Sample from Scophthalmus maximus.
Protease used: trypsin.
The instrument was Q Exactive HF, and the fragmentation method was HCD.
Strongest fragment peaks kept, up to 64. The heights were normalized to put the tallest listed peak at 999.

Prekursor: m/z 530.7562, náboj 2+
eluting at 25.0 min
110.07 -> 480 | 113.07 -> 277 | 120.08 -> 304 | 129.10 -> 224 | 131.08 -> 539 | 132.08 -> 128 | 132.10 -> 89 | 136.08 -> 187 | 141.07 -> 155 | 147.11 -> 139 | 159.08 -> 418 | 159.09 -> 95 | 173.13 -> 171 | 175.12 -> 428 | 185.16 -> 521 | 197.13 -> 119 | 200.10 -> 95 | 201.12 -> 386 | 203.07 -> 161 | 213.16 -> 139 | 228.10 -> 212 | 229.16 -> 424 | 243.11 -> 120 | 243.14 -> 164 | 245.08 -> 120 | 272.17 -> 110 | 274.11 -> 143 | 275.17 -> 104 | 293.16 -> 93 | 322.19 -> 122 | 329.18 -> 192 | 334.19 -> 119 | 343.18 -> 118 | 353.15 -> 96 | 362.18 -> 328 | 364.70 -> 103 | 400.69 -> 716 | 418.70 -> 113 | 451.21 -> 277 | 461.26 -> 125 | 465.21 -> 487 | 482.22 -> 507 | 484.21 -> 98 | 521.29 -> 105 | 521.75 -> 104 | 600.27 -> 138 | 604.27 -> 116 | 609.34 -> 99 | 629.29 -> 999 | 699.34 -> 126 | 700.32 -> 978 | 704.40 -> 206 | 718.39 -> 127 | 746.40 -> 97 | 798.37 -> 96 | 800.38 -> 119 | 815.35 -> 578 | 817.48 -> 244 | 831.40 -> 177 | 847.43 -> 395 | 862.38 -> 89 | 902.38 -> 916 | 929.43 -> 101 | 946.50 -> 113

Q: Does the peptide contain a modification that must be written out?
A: Modified: yes (cyclisation to pyroglutamate on the N-terminus).

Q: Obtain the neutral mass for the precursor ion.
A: Neutral mass: 1059.498 Da; formula: (m/z − 1.00728) × 2.

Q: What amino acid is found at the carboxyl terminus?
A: Leucine or isoleucine, i.e. L/I.

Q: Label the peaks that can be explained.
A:
132.10,y1 +L
600.27,y5
699.34,y6 +V
418.70,y7 2+ +H
362.18,b3 +[-17.0265]-QLH
461.26,b4 +V
343.18,b6 2+ +SH
800.38,b7 +D
400.69,b7 2+
929.43,b8 +E
465.21,b8 2+
243.14,y2-H2O
197.13,a2
334.19,a3
521.75,p-H2O 2+
110.07,imm(H)

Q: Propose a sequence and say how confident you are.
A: [-17.0265]-QLHVSHDEL (99%)

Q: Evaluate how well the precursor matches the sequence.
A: m/z (calc) = 530.7565; error = -0.6 ppm.

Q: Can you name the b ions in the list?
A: b3, b4, b6, b7 and b8.

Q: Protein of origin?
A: Reticulocalbin-3 (RCN2, A0A8D3B2Z9), residues 303 to 311.